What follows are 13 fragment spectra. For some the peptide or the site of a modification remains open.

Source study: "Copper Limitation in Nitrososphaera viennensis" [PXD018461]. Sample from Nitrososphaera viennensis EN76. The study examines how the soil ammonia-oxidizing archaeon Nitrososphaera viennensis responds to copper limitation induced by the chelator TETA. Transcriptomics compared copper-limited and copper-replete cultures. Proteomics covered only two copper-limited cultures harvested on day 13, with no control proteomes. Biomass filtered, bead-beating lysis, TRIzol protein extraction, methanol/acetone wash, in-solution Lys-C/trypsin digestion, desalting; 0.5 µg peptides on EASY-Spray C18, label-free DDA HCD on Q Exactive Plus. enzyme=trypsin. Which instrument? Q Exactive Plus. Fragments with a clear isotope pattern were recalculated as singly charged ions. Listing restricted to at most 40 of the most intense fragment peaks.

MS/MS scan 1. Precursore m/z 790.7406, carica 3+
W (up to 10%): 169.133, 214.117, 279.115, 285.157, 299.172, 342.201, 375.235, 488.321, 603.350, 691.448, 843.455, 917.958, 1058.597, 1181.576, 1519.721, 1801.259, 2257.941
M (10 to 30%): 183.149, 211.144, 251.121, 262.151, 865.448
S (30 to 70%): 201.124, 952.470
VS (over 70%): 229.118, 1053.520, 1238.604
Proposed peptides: no confident match
Neutral mass: 2369.200 Da

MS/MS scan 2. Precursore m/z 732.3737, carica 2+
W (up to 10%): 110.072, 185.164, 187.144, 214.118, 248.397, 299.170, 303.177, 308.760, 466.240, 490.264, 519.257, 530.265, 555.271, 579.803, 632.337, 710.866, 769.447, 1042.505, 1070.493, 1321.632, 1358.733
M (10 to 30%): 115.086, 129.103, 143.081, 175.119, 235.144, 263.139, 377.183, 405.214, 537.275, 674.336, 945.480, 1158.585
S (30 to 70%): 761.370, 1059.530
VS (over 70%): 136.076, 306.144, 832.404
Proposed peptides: not identified
Neutral mass: 1462.733 Da

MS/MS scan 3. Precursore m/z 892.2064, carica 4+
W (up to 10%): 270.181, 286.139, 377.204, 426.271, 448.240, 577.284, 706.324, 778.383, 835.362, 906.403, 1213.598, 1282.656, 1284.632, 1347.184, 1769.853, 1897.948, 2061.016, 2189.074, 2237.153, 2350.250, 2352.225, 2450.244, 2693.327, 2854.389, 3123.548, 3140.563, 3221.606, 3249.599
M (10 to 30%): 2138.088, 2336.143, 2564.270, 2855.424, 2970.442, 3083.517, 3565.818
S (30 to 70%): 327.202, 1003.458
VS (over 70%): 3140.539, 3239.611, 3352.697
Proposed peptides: no reliable match
Neutral mass: 3564.796 Da

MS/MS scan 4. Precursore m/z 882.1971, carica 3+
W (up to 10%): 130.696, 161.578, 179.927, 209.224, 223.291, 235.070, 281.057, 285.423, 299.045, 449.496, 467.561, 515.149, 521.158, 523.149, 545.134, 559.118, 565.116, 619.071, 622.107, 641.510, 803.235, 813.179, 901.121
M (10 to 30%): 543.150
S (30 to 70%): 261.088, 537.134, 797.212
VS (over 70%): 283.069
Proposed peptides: not identified
Neutral mass: 2643.569 Da

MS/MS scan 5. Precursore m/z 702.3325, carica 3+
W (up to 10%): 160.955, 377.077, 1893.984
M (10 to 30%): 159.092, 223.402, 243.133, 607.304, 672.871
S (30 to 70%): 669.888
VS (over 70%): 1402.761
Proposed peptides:
1. ELESAYEKYRNDPDFTK (confidence 0.60)
Neutral mass: 2103.976 Da
Fragment matches: 607.304 y5, 243.133 b2

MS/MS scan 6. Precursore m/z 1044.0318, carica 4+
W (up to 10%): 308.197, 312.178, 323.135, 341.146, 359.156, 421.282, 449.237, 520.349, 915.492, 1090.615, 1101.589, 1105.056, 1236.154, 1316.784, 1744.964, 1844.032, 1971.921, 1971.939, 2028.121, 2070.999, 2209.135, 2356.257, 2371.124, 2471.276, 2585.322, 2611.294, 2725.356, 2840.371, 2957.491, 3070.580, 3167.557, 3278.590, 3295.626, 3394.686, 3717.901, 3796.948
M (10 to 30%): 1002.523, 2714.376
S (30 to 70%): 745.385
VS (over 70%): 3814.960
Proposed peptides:
1. EAGTPPLIVQDLVDLLQYHVTTYFDNEVSGIPQAHHR (confidence 0.90)
Intensity explained: 78%
Neutral mass: 4172.098 Da
Fragment matches: 312.178 y2, 449.237 y3, 745.385 y6, 915.492 y8, 1002.523 y9, 1101.589 y10, 1971.939 y17, 2070.999 y18, 2371.124 y20, 2725.356 y23, 2840.371 y24, 3167.557 y27, 3295.626 y28, 3394.686 y29, 3717.901 y32, 3814.960 y33, 359.156 b4, 3278.590 y28-NH3, 3796.948 y33-H2O, 341.146 b4-H2O, 308.197 PPL internal, 421.282 PPLI internal, 520.349 PPLIV internal

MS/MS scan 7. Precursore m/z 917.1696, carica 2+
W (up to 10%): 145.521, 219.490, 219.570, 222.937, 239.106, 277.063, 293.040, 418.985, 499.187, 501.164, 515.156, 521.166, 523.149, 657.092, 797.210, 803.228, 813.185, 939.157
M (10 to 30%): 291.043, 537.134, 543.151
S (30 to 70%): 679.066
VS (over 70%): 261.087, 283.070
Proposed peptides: not identified
Neutral mass: 1832.325 Da

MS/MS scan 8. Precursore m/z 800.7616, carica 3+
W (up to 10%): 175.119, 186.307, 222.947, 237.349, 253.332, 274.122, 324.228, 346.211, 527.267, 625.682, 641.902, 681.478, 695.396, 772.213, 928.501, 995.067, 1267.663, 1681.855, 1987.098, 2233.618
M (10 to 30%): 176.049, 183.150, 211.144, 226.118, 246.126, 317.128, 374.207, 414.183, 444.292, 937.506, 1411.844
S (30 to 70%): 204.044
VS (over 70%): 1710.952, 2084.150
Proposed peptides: none found
Neutral mass: 2399.263 Da

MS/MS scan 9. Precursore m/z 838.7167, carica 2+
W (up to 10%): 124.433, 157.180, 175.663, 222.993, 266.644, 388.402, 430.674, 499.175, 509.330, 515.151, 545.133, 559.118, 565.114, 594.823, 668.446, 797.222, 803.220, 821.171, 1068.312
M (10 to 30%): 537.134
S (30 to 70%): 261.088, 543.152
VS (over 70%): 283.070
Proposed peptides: unassigned
Neutral mass: 1675.419 Da

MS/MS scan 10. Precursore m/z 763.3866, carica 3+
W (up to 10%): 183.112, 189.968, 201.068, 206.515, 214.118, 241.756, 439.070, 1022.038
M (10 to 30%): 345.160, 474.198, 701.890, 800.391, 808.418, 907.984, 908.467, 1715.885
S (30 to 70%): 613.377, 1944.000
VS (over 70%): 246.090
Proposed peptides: unidentified
Neutral mass: 2287.138 Da

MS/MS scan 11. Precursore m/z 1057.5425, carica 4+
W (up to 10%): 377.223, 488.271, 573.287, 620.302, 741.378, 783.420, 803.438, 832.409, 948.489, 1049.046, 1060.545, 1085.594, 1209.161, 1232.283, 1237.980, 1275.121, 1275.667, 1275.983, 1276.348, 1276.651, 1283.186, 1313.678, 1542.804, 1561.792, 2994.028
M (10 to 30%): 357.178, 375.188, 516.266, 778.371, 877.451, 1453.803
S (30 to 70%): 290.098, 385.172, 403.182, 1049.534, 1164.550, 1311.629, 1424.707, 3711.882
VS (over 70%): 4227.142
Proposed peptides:
1. SDSLIGSVIGRPGTLPKDVEDVTVETHLFDTAVGTQDMVK (confidence 0.90)
Intensity explained: 91%
Neutral mass: 4226.141 Da
Fragment matches: 377.223 y3, 620.302 y5, 778.371 y7, 877.451 y8, 948.489 y9, 1049.534 y10, 1164.550 y11, 1311.629 y12, 1424.707 y13, 1561.792 y14, 1275.121 y23(2+), 3711.882 y35, 1237.980 y35(3+), 1275.667 y36(3+), 290.098 b3, 403.182 b4, 516.266 b5, 573.287 b6, 1085.594 b11, 1453.803 b15, 1283.186 b25(2+), 385.172 b4-H2O, 741.378 b8-H2O, 1060.545 b21-NH3(2+), 375.188 a4, 488.271 a5, 4227.142 parent

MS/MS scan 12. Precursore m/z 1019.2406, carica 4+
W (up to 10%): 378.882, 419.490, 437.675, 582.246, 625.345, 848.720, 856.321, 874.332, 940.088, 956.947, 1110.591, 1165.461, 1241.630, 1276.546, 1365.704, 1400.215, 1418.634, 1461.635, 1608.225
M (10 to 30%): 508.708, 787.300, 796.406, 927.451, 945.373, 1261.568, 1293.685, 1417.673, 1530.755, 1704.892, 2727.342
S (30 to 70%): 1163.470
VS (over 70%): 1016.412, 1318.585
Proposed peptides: unknown
Neutral mass: 4072.933 Da

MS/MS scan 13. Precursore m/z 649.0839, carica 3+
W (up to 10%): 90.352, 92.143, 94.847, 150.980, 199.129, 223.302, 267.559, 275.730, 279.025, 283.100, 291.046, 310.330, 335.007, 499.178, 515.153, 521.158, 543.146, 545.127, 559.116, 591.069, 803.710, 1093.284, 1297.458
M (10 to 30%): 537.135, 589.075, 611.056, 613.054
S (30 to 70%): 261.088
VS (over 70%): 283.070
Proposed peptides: no confident match
Neutral mass: 1944.230 Da